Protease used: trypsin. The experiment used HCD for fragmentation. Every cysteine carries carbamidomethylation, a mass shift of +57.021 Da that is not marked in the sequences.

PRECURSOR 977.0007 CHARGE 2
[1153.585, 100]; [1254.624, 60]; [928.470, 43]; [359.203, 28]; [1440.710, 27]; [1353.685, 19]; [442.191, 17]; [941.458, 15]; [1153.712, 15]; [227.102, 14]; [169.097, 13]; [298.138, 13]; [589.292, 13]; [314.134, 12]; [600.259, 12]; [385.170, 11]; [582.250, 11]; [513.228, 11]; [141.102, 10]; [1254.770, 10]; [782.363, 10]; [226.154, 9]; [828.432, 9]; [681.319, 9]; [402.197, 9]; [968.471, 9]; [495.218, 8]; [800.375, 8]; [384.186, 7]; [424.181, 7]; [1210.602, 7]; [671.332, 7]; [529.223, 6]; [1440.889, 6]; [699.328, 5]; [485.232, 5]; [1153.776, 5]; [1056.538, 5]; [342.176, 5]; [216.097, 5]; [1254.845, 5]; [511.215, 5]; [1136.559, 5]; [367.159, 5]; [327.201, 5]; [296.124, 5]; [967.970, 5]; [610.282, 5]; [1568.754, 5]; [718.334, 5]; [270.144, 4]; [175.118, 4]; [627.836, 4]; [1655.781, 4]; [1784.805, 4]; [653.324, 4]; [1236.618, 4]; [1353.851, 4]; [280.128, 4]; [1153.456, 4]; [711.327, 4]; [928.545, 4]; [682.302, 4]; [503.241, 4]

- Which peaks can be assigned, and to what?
  141.10  a2
169.10  b2
175.12  y1
270.14  a3
280.13  b3-H2O
296.12  int. PES-H2O
298.14  b3
314.13  int. PES
327.20  int. TPK
342.18  y3-NH3
359.20  y3
367.16  b4-H2O
385.17  b4
402.20  int. SQSV
442.19  int. PESQ
485.23  a5
495.22  b5-H2O
513.23  b5
529.22  int. PESQS
582.25  b6-H2O
589.29  y5
600.26  b6
627.84  y11++
671.33  a7
681.32  b7-H2O
682.30  b7-NH3
699.33  b7
718.33  y6
782.36  b8-H2O
800.38  b8
828.43  y15++
928.47  y8

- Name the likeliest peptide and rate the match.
  APESQSVTPKPLETEPSR (prob. 99%)

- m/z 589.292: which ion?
  m/z 589.292 = y5; the last 5 residues (TEPSR), charge 1+.

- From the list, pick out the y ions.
  y1, y3, y5, y6, y8, y11 and y15.

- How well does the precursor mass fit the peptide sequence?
  With a calculated m/z of 976.9998, the error comes to +0.9 ppm.

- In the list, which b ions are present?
  b2, b3, b4, b5, b6, b7 and b8.